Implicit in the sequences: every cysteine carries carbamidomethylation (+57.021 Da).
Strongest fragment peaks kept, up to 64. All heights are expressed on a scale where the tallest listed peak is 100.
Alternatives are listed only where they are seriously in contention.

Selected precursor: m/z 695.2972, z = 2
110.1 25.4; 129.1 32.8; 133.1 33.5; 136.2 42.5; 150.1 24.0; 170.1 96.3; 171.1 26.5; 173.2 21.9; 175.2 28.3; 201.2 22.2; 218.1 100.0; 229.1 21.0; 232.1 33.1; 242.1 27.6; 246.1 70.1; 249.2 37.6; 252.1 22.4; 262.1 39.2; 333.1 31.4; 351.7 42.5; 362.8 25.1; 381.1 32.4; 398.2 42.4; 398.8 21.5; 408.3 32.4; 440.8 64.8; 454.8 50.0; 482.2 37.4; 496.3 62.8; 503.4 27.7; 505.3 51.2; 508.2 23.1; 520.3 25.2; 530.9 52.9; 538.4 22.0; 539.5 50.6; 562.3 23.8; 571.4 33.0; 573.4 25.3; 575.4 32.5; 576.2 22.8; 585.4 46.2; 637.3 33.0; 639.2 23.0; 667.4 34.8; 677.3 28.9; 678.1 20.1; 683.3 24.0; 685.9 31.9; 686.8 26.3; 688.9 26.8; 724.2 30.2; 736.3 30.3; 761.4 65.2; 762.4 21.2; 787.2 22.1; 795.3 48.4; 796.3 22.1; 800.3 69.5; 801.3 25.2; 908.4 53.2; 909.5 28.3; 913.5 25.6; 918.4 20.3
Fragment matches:
110.1: immonium H
150.1: y1
252.1: b2
381.1: y3
482.2: y4
520.3: b4
639.2: a5
667.4: b5
724.2: b6
795.3: b7
796.3: b7 isotope
908.4: b8
909.5: b8 isotope
Possible peptides: {"NHMHFGAITCAM": 0.99}
Modified residues: only the fixed ones | Error: +0.8 ppm | Intensity explained: 18% | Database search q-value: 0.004 | Order not fixed by the main ion series: N1-H2, M3-H4, C10-A11

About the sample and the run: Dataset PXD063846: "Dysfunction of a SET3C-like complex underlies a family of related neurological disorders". The sample was taken from Mus musculus. Proteolytic enzyme: trypsin. Fragmentation = HCD. Fragment masses are of low resolution, good to about 0.5 m/z.